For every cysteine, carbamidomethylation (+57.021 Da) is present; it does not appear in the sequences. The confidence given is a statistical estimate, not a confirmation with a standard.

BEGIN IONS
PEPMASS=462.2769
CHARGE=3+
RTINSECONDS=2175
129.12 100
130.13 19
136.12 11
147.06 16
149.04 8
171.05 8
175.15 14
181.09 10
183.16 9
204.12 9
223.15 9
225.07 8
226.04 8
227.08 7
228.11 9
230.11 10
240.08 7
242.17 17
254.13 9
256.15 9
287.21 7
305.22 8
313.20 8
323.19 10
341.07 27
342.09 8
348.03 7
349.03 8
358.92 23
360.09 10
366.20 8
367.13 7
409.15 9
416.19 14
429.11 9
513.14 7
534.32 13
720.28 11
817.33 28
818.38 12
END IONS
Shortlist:
- VKLKVPGETQTGK	near certain, 99%
Elemental formula: C61H109N17O19; Theoretical neutral mass: 1383.8086 Da; Precursor mass error: +0.2 ppm; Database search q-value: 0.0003; Stretches of unproven order: V1-K2, K4-V5, G7-E8, T9-Q10
Peak annotations: y1-H2O at 129.12, y1 at 147.06, b3 2+ at 171.05, y2 at 204.12, b2 at 228.11, y3-H2O at 287.21, y3 at 305.22, a3 at 313.20, b3-H2O or y6-H2O 2+ at 323.19, b3 at 341.07, y10 3+ at 349.03, y8 2+ at 409.15, y4-NH3 at 416.19, y5 at 534.32, y7 at 720.28, y8 at 817.33, y8 isotope at 818.38

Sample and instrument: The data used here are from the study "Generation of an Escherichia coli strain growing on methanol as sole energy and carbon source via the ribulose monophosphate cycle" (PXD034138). The biological source of the sample is Escherichia coli. Recorded for this sample: material: cells. Proteins were digested with trypsin. The instrument was Orbitrap Fusion Lumos. The fragment scans are low resolution (about ±0.5 m/z).